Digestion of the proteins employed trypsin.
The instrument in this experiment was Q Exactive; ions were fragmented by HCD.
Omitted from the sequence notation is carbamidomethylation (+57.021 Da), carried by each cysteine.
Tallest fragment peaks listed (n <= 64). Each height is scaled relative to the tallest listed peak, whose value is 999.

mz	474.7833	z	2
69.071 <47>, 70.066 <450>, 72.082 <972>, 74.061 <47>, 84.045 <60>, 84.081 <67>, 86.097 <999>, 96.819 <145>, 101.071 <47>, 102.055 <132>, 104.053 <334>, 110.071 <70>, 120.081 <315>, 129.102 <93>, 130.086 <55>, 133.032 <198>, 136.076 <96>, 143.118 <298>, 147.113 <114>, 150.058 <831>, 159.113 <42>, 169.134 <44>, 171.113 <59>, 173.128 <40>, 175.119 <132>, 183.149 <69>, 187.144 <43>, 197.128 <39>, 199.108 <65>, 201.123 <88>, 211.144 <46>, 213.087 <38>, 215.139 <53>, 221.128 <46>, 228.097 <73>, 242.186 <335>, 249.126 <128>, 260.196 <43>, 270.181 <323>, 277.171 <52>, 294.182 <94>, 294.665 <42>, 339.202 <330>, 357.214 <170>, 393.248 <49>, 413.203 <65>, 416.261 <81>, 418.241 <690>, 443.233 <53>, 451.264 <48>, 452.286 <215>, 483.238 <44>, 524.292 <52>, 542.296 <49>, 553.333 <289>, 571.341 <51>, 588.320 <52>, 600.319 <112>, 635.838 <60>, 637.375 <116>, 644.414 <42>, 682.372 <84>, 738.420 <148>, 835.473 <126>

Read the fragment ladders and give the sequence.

The neutral mass of the precursor (m/z 474.7833, 2+) is 947.552 Da.

The y series is read from the C-terminus and starts from water plus a proton (19.018):
y1 147.113: +128.095 = K
y2 294.182: +147.069 = F
y3 393.248: +99.066 = V
y4 524.292: +131.044 = M
y5 637.375: +113.083 = L/I
y6 738.420: +101.045 = T
y7 835.473: +97.053 = P
The whole peptide (MH+) lies 113.09 above the last y ion, matching L/I

matched_peptide = IPTLMVFK; calculated_mass = 947.551 Da. The mass differences alone cannot distinguish L from I.

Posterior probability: 0.99
Peak annotations: P immonium = 70.066, V immonium = 72.082, T immonium = 74.061, K-NH3 immonium = 84.081, L/I immonium = 86.097, M immonium = 104.053, F immonium = 120.081, y1-H2O = 129.102, y1-NH3 = 130.086, y1 = 147.113, int. PT-CO = 171.113, a2 = 183.149, int. TL-CO = 187.144, int. TL-H2O = 197.128, int. PT = 199.108, b2 = 211.144, int. TL = 215.139, y2 = 294.182, y3 = 393.248, y7++ = 418.241, int. PTLM = 443.233, y4 = 524.292, y5 = 637.375, y6 = 738.420, y7 = 835.473